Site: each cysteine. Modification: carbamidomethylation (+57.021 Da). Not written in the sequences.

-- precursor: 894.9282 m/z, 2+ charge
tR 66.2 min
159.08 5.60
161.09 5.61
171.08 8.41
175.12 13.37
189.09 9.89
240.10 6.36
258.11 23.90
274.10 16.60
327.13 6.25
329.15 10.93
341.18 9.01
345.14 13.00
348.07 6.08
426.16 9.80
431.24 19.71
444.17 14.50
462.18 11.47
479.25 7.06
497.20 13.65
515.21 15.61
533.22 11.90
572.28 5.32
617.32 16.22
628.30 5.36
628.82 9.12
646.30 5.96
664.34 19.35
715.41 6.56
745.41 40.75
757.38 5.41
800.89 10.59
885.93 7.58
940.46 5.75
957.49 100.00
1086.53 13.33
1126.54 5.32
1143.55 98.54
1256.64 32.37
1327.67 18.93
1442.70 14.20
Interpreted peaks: 175.12 [y1]; 431.24 [y4]; 617.32 [y5]; 745.41 [y6]; 957.49 [y8]; 479.25 [y8++]; 1086.53 [y9]; 1143.55 [y10]; 572.28 [y10++]; 1256.64 [y11]; 628.82 [y11++]; 1327.67 [y12]; 664.34 [y12++]; 1442.70 [y13]; 757.38 [y14++]; 800.89 [y15++]; 189.09 [b2]; 462.18 [b5]; 533.22 [b6]; 646.30 [b7]; 940.46 [y8-NH3]; 1126.54 [y10-NH3]; 171.08 [b2-H2O]; 258.11 [b3-H2O]; 329.15 [b4-H2O]; 444.17 [b5-H2O]; 515.21 [b6-H2O]; 628.30 [b7-H2O]; 161.09 [a2]; 885.93 [precursor-H2O++]; 159.08 [internal SA]; 274.10 [internal SAD]; 341.18 [internal PDK]; 345.14 [internal SADA]
Potential peptides: {"STSADALGEPDKWGQAR": "99%"}
PTMs: none | Theoretical neutral mass: 1787.8438 Da | Bond coverage: 12 of 16 | Protein: Transglycosylase, Slt family (SPO3555, Q5LMK8) | Stretches of unproven order: S1-T2, P10-D11, G14-A16

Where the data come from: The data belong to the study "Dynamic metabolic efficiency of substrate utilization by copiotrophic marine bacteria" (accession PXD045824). The study's record names Alteromonas macleodii and Ruegeria pomeroyi DSS-3. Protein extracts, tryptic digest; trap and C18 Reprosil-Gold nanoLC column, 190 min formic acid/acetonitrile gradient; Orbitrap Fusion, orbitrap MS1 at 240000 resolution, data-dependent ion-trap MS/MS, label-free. Experimental condition: strain: DSS-3; material: cells; medium: glucose + acetate. Digestion protease: trypsin. For these measurements the instrument was Orbitrap Fusion.